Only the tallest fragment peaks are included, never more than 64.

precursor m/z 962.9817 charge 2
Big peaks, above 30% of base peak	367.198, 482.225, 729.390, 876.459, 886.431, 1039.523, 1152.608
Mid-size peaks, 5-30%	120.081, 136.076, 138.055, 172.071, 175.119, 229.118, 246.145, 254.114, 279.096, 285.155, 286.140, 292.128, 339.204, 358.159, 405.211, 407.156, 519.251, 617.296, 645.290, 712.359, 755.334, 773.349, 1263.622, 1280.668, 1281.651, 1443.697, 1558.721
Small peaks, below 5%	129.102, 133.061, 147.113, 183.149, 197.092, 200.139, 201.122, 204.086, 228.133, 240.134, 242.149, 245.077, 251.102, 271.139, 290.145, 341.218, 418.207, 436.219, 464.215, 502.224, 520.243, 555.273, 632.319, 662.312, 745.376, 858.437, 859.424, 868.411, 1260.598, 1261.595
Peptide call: unassigned

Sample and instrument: Material from Homo sapiens was analysed. Protein digestion was performed with trypsin. Peptides were fragmented with HCD and the spectra were recorded on LTQ Orbitrap.